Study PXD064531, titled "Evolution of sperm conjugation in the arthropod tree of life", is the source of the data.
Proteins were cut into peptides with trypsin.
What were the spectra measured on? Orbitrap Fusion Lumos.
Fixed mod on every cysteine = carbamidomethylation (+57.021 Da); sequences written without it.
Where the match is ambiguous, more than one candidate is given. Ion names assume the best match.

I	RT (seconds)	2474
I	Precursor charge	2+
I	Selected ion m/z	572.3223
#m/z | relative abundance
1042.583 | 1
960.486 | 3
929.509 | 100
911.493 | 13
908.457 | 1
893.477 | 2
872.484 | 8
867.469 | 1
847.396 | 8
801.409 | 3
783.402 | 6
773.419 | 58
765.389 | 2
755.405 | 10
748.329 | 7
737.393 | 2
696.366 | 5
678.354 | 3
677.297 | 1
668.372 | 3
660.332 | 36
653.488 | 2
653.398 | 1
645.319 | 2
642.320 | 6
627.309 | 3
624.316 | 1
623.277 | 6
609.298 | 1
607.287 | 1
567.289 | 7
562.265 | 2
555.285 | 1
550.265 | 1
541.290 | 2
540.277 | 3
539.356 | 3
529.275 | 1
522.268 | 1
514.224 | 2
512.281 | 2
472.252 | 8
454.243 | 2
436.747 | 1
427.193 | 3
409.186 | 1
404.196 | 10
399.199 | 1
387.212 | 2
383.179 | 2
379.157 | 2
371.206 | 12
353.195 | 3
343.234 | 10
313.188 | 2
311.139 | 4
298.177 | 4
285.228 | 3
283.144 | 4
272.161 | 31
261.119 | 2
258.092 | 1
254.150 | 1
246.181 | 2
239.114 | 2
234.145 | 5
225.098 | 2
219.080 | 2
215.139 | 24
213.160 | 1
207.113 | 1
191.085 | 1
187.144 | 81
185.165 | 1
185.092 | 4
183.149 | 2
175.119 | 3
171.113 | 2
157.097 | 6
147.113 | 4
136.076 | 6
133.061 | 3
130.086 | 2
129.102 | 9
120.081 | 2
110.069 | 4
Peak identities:
y1 +K: 147.113
y2 +S: 234.145
y3 +H: 371.206
y4 +T: 472.252
y6 +ST: 660.332
y7 +L: 773.419
y7^2+: 387.212
y8 +V: 872.484
y8^2+: 436.747
y9 +G: 929.509
y10 +L: 1042.583
b2 +TL: 215.139
b3 +G: 272.161
y1-H2O: 129.102
y1-NH3: 130.086
y3-H2O: 353.195
y4-H2O: 454.243
y5-H2O: 555.285
y6-H2O: 642.320
y7-H2O: 755.405
y9-H2O: 911.493
b3-H2O: 254.150
a2: 187.144
GV internal: 157.097
LG internal: 171.113
VL-CO internal: 185.165
VL internal: 213.160
HS internal: 225.098
TH internal: 239.114
STTH internal: 427.193
Putative peptide: TLGVLSTTHSK - 0.99
PTMs: none; Formula: C49H86N14O17; Share of listed intensity explained: 72%; Cleavages seen: 9 of 10; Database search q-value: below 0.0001; Protein match: (S)-3-amino-2-methylpropionate transaminase (g.39442, A0A1B6FKA1); Position in protein: 219-229
Likely co-fragmented peptide: SPIVADGTPCK, charge 2, m/z 572.79; its peaks: b2 185.092, b3 298.177, y3 404.196, y5 562.265, y6 677.297, y7 748.329, y8 847.396, y9 960.486